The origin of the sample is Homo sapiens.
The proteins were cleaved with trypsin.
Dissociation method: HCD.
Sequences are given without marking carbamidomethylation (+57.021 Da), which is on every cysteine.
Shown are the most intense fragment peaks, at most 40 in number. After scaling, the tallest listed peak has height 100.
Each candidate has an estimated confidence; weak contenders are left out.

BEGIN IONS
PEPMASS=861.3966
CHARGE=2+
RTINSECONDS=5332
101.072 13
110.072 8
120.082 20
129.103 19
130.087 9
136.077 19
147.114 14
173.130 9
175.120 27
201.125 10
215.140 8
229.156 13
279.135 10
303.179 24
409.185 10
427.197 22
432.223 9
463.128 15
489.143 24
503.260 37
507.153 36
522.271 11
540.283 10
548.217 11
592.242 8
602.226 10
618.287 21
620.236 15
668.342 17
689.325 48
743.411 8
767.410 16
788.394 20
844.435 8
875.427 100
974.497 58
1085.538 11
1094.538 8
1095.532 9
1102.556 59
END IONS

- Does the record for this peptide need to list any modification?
  Yes. Modification(s): carbamylation on the N-terminus and deamidation on Q1.

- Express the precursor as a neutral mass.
  1720.779 Da, where the mass equals 2 times (m/z − 1.00728).

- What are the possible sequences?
  #1 [+43.0058]-Q[+0.9840]CSSLQTAIADAEQR, confident

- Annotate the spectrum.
  1102.556 = y10; 974.497 = y9; 689.325 = y6; 503.260 = y4; 507.153 = b4; 175.120 = y1; 303.179 = y2; 489.143 = b4-H2O; 618.287 = y5; 620.236 = b5; 101.072 = immonium Q; 1085.538 = y10-NH3; 602.226 = b5-H2O; 201.125 = int SL; 173.130 = int SL-CO; 432.223 = y3; 592.242 = a5